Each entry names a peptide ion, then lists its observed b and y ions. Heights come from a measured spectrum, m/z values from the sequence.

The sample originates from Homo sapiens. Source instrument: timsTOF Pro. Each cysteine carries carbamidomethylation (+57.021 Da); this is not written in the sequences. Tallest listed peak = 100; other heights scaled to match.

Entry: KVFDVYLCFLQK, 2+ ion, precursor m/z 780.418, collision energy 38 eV
• 275.171 ... 72 <y_2>
• 388.255 ... 100 <y_3>
• 490.266 ... 61 <b_4>
• 535.324 ... 40 <y_4>
• 589.334 ... 69 <b_5>
• 695.354 ... 57 <y_5>
• 752.398 ... 66 <b_6>
• 808.439 ... 60 <y_6>
• 865.482 ... 31 <b_7>
• 971.502 ... 60 <y_7>
• 1025.512 ... 37 <b_8>
• 1070.570 ... 28 <y_8>
• 1172.581 ... 47 <b_9>
• 1185.597 ... 41 <y_9>
• 1285.665 ... 61 <b_10>
• 1332.666 ... 75 <y_10>

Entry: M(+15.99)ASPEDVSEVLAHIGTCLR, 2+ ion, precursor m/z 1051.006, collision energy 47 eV
• 219.080 ... 100 <b_2>
• 288.203 ... 10 <y_2>
• 306.112 ... 53 <b_3>
• 448.234 ... 45 <y_3>
• 532.207 ... 54 <b_5>
• 549.281 ... 35 <y_4>
• 606.303 ... 84 <y_5>
• 647.234 ... 62 <b_6>
• 719.387 ... 76 <y_6>
• 746.303 ... 13 <b_7>
• 833.335 ... 36 <b_8>
• 856.446 ... 66 <y_7>
• 927.483 ... 93 <y_8>
• 962.377 ... 25 <b_9>
• 1040.567 ... 12 <y_9>
• 1061.446 ... 53 <b_10>
• 1139.635 ... 37 <y_10>
• 1355.710 ... 46 <y_12>

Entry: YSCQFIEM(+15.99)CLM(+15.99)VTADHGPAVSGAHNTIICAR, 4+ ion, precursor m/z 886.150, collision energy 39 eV
• 246.156 ... 48 <y_2>
• 406.187 ... 35 <y_3>
• 411.133 ... 100 <b_3>
• 424.226 ... 8 <y_7^2>
• 492.756 ... 39 <y_8^2>
• 519.271 ... 41 <y_4>
• 528.274 ... 52 <y_9^2>
• 539.192 ... 61 <b_4>
• 600.301 ... 66 <y_11^2>
• 632.355 ... 65 <y_5>
• 649.835 ... 48 <y_12^2>
• 686.260 ... 61 <b_5>
• 733.403 ... 24 <y_6>
• 733.880 ... 42 <y_14^2>
• 762.391 ... 61 <y_15^2>
• 799.344 ... 30 <b_6>
• 830.920 ... 34 <y_16^2>
• 847.445 ... 32 <y_7>
• 888.434 ... 36 <y_17^2>
• 923.953 ... 79 <y_18^2>
• 928.387 ... 6 <b_7>
• 974.476 ... 59 <y_19^2>
• 984.504 ... 21 <y_8>
• 1009.909 ... 16 <b_16^2>
• 1024.010 ... 45 <y_20^2>
• 1038.420 ... 25 <b_17^2>
• 1055.542 ... 37 <y_9>
• 1075.422 ... 17 <b_8>
• 1097.528 ... 39 <y_21^2>
• 1112.563 ... 8 <y_10>
• 1199.595 ... 25 <y_11>
• 1234.086 ... 37 <y_23^2>
• 1235.453 ... 6 <b_9>
• 1298.663 ... 6 <y_12>

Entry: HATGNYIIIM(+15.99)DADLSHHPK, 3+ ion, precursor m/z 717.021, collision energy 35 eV
• 209.103 ... 38 <b_2>
• 244.166 ... 38 <y_2>
• 310.151 ... 30 <b_3>
• 379.185 ... 40 <b_7^2>
• 381.224 ... 49 <y_3>
• 417.217 ... 47 <y_7^2>
• 435.727 ... 58 <b_8^2>
• 452.735 ... 48 <y_8^2>
• 481.215 ... 21 <b_5>
• 492.269 ... 47 <b_9^2>
• 510.249 ... 51 <y_9^2>
• 518.283 ... 7 <y_4>
• 565.787 ... 45 <b_10^2>
• 583.767 ... 63 <y_10^2>
• 605.315 ... 59 <y_5>
• 623.300 ... 81 <b_11^2>
• 640.309 ... 40 <y_11^2>
• 644.279 ... 100 <b_6>
• 696.851 ... 39 <y_12^2>
• 716.332 ... 66 <b_13^2>
• 718.399 ... 38 <y_6>
• 757.363 ... 97 <b_7>
• 833.426 ... 20 <y_7>
• 870.447 ... 49 <b_8>
• 884.920 ... 20 <b_16^2>
• 891.946 ... 33 <y_15^2>
• 904.464 ... 28 <y_8>
• 920.457 ... 15 <y_16^2>
• 953.449 ... 30 <b_17^2>
• 983.531 ... 50 <b_9>
• 1006.499 ... 37 <y_18^2>
• 1019.490 ... 41 <y_9>
• 1130.566 ... 24 <b_10>
• 1166.526 ... 24 <y_10>
• 1279.610 ... 15 <y_11>
• 1392.694 ... 33 <y_12>

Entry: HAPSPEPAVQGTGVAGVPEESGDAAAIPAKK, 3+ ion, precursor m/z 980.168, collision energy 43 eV
• 222.152 ... 10 <y_4^2>
• 394.190 ... 34 <b_8^2>
• 443.298 ... 61 <y_4>
• 536.265 ... 46 <b_11^2>
• 556.382 ... 100 <y_5>
• 615.299 ... 56 <b_13^2>
• 619.283 ... 53 <b_6>
• 664.833 ... 65 <b_14^2>
• 692.359 ... 64 <y_14^2>
• 700.352 ... 74 <b_15^2>
• 769.493 ... 71 <y_8>
• 778.397 ... 59 <b_17^2>
• 886.442 ... 21 <b_9>
• 1160.611 ... 46 <y_25^2>
• 1229.591 ... 68 <b_13>
• 1365.701 ... 11 <y_29^2>
• 1383.711 ... 21 <y_14>
• 1399.696 ... 26 <b_15>
• 1555.786 ... 28 <b_17>